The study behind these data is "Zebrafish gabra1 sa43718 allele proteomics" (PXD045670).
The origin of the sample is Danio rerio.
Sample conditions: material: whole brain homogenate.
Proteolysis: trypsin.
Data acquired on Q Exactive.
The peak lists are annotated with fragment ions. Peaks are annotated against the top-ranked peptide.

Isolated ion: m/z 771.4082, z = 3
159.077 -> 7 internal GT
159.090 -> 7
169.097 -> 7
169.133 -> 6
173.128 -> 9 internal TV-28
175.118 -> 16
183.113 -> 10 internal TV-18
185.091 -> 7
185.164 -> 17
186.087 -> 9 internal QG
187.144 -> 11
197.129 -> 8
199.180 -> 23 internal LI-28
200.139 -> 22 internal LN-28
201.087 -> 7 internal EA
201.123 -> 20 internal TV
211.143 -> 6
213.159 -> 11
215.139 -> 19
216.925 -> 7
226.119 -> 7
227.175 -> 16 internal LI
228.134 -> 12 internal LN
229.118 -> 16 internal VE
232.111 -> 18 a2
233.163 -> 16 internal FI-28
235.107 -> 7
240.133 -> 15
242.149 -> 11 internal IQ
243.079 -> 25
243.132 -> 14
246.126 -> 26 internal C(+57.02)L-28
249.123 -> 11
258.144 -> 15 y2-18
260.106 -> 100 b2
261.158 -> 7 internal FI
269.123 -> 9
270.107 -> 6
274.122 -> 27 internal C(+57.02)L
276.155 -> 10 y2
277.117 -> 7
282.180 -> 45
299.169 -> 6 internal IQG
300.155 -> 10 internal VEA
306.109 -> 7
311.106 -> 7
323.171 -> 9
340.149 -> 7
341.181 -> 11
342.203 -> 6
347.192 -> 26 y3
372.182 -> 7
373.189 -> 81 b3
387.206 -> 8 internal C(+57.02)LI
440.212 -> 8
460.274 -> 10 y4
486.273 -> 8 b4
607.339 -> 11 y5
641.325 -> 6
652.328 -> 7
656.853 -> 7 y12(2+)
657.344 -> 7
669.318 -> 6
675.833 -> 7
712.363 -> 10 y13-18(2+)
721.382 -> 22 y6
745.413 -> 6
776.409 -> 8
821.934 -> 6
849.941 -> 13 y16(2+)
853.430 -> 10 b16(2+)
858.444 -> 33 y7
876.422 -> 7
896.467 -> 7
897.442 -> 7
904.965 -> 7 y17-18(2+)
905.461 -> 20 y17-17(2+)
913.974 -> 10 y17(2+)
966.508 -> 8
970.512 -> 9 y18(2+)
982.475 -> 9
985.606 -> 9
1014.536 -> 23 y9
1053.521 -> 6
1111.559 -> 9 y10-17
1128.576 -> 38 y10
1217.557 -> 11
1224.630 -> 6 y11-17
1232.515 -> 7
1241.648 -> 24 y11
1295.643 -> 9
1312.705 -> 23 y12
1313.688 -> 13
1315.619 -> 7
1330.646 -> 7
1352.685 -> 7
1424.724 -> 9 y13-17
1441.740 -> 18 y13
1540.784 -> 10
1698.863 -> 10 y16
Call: VC(+57.02)LIQGTVEALNGVHNFIAEK, very strong, 99%
Formula: C102H166N28O31S
Precursor error: +1.4 ppm
Bonds covered: 15 of 20
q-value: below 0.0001
Source protein: NOVA alternative-splicing regulator 1 (nova1, Q1LYC7)
Protein positions: 106-126
Organism: Danio rerio
Order not fixed by the main ion series: V1-C2, G6-V8, G13-V14, E20-K21